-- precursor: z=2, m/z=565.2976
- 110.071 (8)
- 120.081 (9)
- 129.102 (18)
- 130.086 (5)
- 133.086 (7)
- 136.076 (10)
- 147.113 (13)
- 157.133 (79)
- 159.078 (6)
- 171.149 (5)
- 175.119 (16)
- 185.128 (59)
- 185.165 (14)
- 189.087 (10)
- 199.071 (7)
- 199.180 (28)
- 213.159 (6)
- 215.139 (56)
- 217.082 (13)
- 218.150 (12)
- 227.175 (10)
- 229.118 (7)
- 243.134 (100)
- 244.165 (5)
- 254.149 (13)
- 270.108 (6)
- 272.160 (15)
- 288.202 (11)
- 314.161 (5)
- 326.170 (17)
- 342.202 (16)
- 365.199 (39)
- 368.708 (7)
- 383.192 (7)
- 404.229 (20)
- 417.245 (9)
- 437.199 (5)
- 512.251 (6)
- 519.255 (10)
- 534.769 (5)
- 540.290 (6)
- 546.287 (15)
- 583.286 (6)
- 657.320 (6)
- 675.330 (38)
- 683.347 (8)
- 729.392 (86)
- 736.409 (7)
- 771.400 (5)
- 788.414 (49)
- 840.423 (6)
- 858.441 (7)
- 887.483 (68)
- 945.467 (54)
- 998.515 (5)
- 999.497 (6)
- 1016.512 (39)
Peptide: LASEPLDWAK
How sure: 99%
PTMs: none
Theoretical neutral mass: 1128.5815 Da
Precursor error: -0.8 ppm
Matched intensity: 51%
Neutral mass: 1128.581 Da
Stretches of unproven order: P5-L6
Peak assignments:
- 110.071 (8) ?
- 120.081 (9) ?
- 129.102 (18) y1-H2O+
- 130.086 (5) y1-NH3+
- 133.086 (7) ?
- 136.076 (10) ?
- 147.113 (13) y1+
- 157.133 (79) a2+
- 159.078 (6) int(AS)
- 171.149 (5) ?
- 175.119 (16) ?
- 185.128 (59) b2+
- 185.165 (14) ?
- 189.087 (10) int(SE-CO)
- 199.071 (7) int(SE-H2O)
- 199.180 (28) ?
- 213.159 (6) ?
- 215.139 (56) ?
- 217.082 (13) int(SE)
- 218.150 (12) y2+
- 227.175 (10) ?
- 229.118 (7) int(LD)
- 243.134 (100) ?
- 244.165 (5) a3+
- 254.149 (13) b3-H2O+
- 270.108 (6) ?
- 272.160 (15) b3+
- 288.202 (11) ?
- 314.161 (5) ?
- 326.170 (17) int(PLD)
- 342.202 (16) ?
- 365.199 (39) y6++
- 368.708 (7) ?
- 383.192 (7) b4-H2O+
- 404.229 (20) y3+
- 417.245 (9) ?
- 437.199 (5) ?
- 512.251 (6) int(PLDW)
- 519.255 (10) y4+
- 534.769 (5) ?
- 540.290 (6) ?
- 546.287 (15) ?
- 583.286 (6) int(PLDWA)
- 657.320 (6) ?
- 675.330 (38) ?
- 683.347 (8) ?
- 729.392 (86) y6+
- 736.409 (7) ?
- 771.400 (5) ?
- 788.414 (49) ?
- 840.423 (6) y7-H2O+
- 858.441 (7) y7+
- 887.483 (68) ?
- 945.467 (54) y8+
- 998.515 (5) ?
- 999.497 (6) ?
- 1016.512 (39) y9+

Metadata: Experimental condition: material: biological traces on historical clothing; extract: SDS-PAGE single band, trypsin digest. Enzyme used for proteolysis: trypsin. MS used: Orbitrap Astral.